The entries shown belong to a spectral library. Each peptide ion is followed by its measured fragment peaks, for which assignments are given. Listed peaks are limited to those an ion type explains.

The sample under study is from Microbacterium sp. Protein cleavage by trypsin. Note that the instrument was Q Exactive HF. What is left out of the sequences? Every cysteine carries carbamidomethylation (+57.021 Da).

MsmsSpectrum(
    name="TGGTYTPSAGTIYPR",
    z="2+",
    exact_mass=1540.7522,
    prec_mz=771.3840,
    mzs=[136.076,159.076,185.090,216.097,265.119,272.172,299.135,462.199,563.246,864.459,961.509,1062.554,1225.606],
    intensities=[0.05,0.04,0.03,0.12,0.04,0.05,0.10,0.05,0.04,0.05,1.00,0.24,0.16],
    annotation=["imm Y","b2","int. PS","b3","int. TY","y2","b4-H2O","b5-H2O","b6-H2O","y8","y9","y10","y11"]
)
Est. probability: 99%